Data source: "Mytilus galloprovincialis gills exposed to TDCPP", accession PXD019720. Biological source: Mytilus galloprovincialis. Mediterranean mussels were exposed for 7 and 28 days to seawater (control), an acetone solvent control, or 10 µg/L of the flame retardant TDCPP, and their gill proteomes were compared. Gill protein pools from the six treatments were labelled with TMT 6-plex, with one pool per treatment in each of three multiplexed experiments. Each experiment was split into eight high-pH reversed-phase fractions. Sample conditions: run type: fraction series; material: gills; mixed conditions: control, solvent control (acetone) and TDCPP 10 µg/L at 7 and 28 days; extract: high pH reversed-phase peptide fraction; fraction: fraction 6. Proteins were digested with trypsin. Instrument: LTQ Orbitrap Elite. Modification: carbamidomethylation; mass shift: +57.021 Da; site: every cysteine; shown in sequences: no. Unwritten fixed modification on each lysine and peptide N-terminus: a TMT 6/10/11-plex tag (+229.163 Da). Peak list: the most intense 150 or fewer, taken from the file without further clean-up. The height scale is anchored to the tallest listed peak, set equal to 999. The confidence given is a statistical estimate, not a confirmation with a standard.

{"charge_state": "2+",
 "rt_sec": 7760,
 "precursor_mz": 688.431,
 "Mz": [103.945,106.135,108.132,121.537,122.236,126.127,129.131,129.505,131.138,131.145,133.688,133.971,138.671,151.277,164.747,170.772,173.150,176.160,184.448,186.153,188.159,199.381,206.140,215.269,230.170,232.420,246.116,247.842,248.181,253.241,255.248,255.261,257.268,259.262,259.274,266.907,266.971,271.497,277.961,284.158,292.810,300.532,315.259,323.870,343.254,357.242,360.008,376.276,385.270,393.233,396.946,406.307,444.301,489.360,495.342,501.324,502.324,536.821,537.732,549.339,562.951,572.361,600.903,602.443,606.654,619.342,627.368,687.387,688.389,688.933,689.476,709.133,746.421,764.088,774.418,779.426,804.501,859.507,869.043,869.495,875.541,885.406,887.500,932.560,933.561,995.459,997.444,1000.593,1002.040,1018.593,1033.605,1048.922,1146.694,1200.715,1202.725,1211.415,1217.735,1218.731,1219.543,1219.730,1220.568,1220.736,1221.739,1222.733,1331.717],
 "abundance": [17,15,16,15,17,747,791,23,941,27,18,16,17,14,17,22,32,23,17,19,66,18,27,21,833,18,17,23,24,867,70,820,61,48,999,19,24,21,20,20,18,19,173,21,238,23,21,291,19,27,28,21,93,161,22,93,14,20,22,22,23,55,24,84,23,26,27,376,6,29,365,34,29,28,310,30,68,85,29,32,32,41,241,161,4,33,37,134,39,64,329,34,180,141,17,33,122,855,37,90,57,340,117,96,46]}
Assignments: 376.28: y1 +K | 489.36: y2 +L | 602.44: y3 +L | 804.50: y5 +DS | 875.54: y6 +A | 932.56: y7 +G | 1033.61: y8 +T | 343.25: b1 +L | 444.30: b2 +T | 501.32: b3 +G | 572.36: b4 +A | 774.42: b6 +DS | 887.50: b7 +L | 1000.59: b8 +L | 869.50: b7-H2O | 315.26: a1 | 746.42: a6 | 859.51: a7 | 230.17: intact tag | 126.13: reporter ion | 129.13: reporter ion | 131.14: reporter ion | 131.15: reporter ion | 502.32: b3 isotope | 933.56: y7 isotope
Rank 1: LTGADSLLK, probability 99%
Elemental formula: C56[13C]8H112N12[15N]2O18; Theoretical neutral mass: 1374.8488 Da; Bond coverage: 7 of 8; Protein: Sodium/potassium-transporting ATPase subunit beta (MGAL_10B069418, A0A8B6G2E0); Position in protein: 72-80; Species: Mytilus galloprovincialis; Order not shown by the fragments: D5-S6